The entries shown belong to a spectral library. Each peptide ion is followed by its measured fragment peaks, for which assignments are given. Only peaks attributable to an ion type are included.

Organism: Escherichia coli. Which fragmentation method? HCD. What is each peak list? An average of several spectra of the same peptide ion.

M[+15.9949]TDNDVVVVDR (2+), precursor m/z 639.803
112.087; 109 (imm R-NH3)
157.109; 71 (y1-H2O)
158.092; 343 (y1-NH3)
175.119; 999 (y1)
185.092; 56 (b2-CH4SO)
221.094; 68 (a2)
249.091; 62 (b2)
273.120; 47 (y2-NH3)
290.147; 61 (y2)
389.216; 82 (y3)
488.281; 160 (y4)
587.350; 164 (y5)
630.802; 57 (prec-H2O^2+)
631.297; 71 (prec-NH3^2+)
686.424; 81 (y6)
915.491; 66 (y8)
1030.519; 76 (y9)
Reliability: 0.99